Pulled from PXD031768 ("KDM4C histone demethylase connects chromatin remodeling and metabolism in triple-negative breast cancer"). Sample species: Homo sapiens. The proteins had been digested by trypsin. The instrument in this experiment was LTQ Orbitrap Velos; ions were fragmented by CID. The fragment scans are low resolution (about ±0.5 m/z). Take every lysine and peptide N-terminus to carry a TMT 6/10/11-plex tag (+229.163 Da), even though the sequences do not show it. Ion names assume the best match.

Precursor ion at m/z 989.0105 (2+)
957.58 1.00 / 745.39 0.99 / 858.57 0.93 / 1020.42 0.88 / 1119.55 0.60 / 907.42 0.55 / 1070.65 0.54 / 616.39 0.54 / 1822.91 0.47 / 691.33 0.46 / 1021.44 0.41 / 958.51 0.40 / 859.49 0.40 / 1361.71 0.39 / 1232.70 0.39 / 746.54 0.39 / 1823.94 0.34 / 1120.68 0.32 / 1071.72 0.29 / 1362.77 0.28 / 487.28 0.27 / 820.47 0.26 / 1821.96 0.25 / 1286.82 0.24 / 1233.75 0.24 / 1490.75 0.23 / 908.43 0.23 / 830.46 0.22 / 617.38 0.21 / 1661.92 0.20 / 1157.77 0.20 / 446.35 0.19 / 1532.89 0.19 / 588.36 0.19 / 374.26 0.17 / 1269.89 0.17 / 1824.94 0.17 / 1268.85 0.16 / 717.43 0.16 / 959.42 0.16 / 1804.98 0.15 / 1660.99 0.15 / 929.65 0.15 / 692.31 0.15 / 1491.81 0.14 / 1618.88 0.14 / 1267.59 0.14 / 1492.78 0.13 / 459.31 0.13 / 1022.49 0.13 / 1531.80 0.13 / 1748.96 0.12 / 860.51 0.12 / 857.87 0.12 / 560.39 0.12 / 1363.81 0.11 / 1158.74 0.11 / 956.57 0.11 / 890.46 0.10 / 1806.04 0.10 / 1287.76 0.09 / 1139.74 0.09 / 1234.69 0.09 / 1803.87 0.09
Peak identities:
| m/z | ion |
|---|---|
| 374.26 | b2 |
| 446.35 | y4 |
| 459.31 | a3 |
| 487.28 | b3 |
| 560.39 | y5 |
| 588.36 | a4 |
| 616.39 | b4 |
| 617.38 | b4 isotope |
| 691.33 | y6 |
| 692.31 | y6 isotope |
| 717.43 | a5 |
| 745.39 | b5 |
| 746.54 | b5 isotope |
| 820.47 | y7 |
| 830.46 | a6 |
| 858.57 | b6 |
| 859.49 | b6 isotope |
| 890.46 | y8-NH3 |
| 907.42 | y8 |
| 908.43 | y8 isotope |
| 929.65 | a7 |
| 957.58 | b7 |
| 958.51 | b7 isotope |
| 1020.42 | y9 |
| 1021.44 | y9 isotope |
| 1070.65 | b8 |
| 1071.72 | b8 isotope |
| 1119.55 | y10 |
| 1120.68 | y10 isotope |
| 1139.74 | b9-H2O |
| 1157.77 | b9 |
| 1158.74 | b9 isotope |
| 1232.70 | y11 |
| 1233.75 | y11 isotope |
| 1286.82 | b10 |
| 1287.76 | b10 isotope |
| 1361.71 | y12 |
| 1362.77 | y12 isotope |
| 1490.75 | y13 |
| 1491.81 | y13 isotope |
| 1531.80 | b12 |
| 1618.88 | b13 |
| 1660.99 | y15 |
Top hit: SGLEELVLSEMNSPSR 99%
Mods: only the fixed ones; Molecular formula: C80[13C]4H142N21[15N]O30S; Calculated mass: 1976.0087 Da; Precursor error: -1.2 ppm; Share of listed intensity explained: 80%; Bonds covered: 13 of 15; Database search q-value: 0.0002; Protein: GRIP1-associated protein 1 (GRIPAP1, Q4V328); Position in protein: 643-658; Protein's organism: Homo sapiens; Neutral mass: 1976.006 Da; Residues the ladder does not order: P14-R16